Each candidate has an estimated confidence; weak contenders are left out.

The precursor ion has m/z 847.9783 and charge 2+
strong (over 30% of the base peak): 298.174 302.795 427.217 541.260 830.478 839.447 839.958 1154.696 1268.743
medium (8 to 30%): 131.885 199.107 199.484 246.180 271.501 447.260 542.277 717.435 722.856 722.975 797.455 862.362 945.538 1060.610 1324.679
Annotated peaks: y(2) +VK (246.180), y(6) (717.435), y(10) (1154.696), y(11) +N (1268.743), y(14)^2 +PVE (797.455), b(2) +TP (199.107), b(3) +V (298.174), b(4) +E (427.217), b(5) +N (541.260)
Putative IDs: {"TPVENPLNIMLNIVK": "near certain"}
Mods: none | Formula: C76H131N19O22S | Calculated monoisotopic mass: 1693.9437 Da | Error: -1.0 ppm | Share of listed intensity explained: 50% | Cleavages seen: 7 of 14 | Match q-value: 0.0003 | Source protein: Pre-mRNA cleavage complex 2 protein Pcf11 (PCF11, O94913) | Position in protein: 1497-1511 | Organism: Homo sapiens

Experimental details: Sample from Homo sapiens. The study introduces a peroxisome-targeted 3XHA epitope tag (PEROXO-Tag) and an anti-HA immunoprecipitation workflow for rapid isolation of peroxisomes from HEK293T cells, characterised by proteomics. Sample details: strain: HEK293T; material: whole-cell lysate; extract: none (whole-cell digest); pool: Control-PEROXO and HA-PEROXO cells combined, high pH fractionated. Proteolysis was carried out with trypsin. Tandem mass spectra were obtained on Q Exactive HF-X.